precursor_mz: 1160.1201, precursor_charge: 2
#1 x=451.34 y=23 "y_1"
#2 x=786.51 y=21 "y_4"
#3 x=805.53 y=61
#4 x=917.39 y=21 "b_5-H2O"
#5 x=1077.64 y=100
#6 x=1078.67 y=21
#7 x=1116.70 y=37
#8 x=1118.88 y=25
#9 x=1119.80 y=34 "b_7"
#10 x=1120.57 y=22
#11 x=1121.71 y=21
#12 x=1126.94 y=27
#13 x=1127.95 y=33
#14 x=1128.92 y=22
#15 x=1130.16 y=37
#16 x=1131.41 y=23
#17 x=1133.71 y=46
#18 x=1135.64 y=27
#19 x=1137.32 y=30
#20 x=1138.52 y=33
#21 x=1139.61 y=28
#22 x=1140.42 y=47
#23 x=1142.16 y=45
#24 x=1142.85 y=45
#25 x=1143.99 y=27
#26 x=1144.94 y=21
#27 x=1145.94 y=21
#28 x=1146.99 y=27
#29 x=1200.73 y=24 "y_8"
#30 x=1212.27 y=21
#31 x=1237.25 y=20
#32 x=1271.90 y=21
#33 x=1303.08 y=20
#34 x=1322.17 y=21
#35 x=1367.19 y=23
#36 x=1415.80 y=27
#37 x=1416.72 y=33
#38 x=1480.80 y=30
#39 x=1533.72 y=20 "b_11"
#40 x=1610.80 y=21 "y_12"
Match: [TMTpro]-WMSPEAILEGDFSTK[TMTpro]
Assignment confidence: 90%
Monoisotopic mass: 2318.2114 Da
Mass error: +6.2 ppm
Backbone bonds with an ion: 4 of 14

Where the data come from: The sample comes from Homo sapiens. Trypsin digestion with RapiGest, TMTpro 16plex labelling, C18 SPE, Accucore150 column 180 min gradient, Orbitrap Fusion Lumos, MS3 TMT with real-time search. Recorded for this sample: strain: HEK293T; material: cultured cells; extract: AHA-labelled newly synthesized proteins, streptavidin enrichment. Protein digestion was performed with trypsin. Which instrument and fragmentation? Orbitrap Fusion Lumos and CID. Fragments were measured at unit resolution, so match them within 0.5 m/z.